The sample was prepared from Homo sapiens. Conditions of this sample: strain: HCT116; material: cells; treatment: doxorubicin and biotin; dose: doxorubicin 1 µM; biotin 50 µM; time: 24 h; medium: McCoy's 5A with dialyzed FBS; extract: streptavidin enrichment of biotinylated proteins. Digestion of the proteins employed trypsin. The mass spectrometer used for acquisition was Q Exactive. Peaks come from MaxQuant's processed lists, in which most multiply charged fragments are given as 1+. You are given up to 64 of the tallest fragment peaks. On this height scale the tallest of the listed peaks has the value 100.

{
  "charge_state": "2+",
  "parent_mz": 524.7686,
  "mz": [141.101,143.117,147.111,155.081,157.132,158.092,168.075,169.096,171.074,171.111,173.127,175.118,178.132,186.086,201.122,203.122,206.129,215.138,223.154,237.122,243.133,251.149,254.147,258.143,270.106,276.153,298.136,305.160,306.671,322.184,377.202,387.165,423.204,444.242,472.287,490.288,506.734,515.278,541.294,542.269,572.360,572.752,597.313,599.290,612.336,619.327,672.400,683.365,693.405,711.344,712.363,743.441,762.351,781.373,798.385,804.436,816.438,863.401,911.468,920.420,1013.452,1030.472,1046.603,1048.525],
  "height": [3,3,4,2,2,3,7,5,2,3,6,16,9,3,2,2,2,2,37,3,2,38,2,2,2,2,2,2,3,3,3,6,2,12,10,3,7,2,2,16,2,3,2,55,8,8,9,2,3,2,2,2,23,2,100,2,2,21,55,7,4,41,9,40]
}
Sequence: HLSNFQFR (high, 99%)
PTMs: none | Molecular formula: C48H69N15O12 | Calculated monoisotopic mass: 1047.5250 Da | Precursor mass error: -2.3 ppm | Intensity explained: 56% | From protein: Nuclear cap-binding protein subunit 1 (NCBP1, Q09161) | Neutral mass: 1047.523 Da | Specificity: one end was not made by the enzyme
Labelled peaks: 798.385 y6, 911.468 y7, 599.290 b5, 1048.525 p, 251.149 b2, 223.154 a2, 175.118 y1, 173.127 internal LS-CO, 158.092 y1-NH3, 322.184 y2, 597.313 y4, 201.122 internal LS, 305.160 y2-NH3